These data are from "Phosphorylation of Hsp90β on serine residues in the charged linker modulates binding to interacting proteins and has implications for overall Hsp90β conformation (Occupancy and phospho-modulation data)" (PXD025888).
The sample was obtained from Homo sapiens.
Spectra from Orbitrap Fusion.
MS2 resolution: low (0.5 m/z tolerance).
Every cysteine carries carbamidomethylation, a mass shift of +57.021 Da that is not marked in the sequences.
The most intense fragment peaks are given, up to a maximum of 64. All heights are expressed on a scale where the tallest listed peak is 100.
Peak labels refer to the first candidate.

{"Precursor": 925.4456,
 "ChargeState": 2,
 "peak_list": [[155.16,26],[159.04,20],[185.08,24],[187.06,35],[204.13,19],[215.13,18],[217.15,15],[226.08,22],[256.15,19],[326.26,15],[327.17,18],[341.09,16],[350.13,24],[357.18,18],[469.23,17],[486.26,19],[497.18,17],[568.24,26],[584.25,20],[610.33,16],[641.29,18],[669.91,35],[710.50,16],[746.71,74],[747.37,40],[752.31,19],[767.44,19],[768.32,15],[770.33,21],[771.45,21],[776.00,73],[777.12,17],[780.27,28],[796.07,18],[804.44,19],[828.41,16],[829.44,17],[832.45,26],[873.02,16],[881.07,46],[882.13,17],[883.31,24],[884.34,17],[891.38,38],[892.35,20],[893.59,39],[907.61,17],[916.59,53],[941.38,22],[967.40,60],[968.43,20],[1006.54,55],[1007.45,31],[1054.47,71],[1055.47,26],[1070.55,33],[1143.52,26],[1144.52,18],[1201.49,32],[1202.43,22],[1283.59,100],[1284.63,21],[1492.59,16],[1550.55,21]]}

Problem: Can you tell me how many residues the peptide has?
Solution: Residues: 17.

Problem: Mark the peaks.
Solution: 776.00: y14²⁺ | 1054.47: y10 | 967.40: y9 | 916.59: prec-H2O²⁺ | 669.91: y12²⁺ | 187.06: b2 | 1201.49: y11 | 155.16: y1 | 1055.47: y10 M+1 | 832.45: y15²⁺ | 883.31: b8 | 1202.43: y11 M+1 | 226.08: y2 | 1550.55: y14 | 968.43: y9 M+1 | 159.04: a2 | 327.17: y3 | 873.02: y16-H2O²⁺ | 610.33: y6-NH3

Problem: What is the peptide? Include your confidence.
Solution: SVLPDHFSPENANDTAK(+8.01) - confident, 99%

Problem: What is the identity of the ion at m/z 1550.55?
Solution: The peak at m/z 1550.55 belongs to y14, i.e. the last 14 residues (PDHFSPENANDTAK), charge 1+.